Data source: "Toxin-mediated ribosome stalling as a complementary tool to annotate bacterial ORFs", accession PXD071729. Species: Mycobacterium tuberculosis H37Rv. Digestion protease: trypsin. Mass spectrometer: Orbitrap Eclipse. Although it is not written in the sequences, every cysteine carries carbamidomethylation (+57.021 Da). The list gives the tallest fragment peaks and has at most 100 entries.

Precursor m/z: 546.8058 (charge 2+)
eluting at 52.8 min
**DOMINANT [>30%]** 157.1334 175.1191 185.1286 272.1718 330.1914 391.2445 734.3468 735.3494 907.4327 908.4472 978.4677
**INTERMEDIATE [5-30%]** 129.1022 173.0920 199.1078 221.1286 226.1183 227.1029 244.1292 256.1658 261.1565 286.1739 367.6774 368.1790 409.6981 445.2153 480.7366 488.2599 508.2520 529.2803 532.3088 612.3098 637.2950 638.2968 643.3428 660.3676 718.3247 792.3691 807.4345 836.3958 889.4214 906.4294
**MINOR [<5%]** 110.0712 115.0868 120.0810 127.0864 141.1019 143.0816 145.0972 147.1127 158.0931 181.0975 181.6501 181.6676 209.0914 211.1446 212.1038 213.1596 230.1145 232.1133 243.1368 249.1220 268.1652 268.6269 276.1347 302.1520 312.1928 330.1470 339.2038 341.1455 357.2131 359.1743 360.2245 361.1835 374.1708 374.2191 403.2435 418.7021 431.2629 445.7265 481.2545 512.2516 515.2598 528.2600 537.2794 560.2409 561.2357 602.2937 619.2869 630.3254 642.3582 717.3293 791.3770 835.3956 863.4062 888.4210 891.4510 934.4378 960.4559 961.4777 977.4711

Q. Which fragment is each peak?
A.
120.0810  imm(F)
129.1022  y1-H2O
147.1127  y1
157.1334  a2
185.1286  b2
244.1292  y2-NH3
261.1565  y2
268.1652  b3-H2O
286.1739  b3
360.2245  y3
431.2629  y4
481.2545  y9-H2O²⁺
532.3088  y5
642.3582  y6-H2O
643.3428  y6-NH3
660.3676  y6
807.4345  y7
891.4510  y8-NH3

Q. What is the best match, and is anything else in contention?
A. LATFQTAVNK - almost certain, 99%
Looks chimeric with: IAATPEFADR [z=2] - y1 175.1191, b3 256.1658, b4 357.2131, y3 361.1835, y4 508.2520, y5 637.2950, y6 734.3468, y7 835.3956, y8 906.4294, y9 977.4711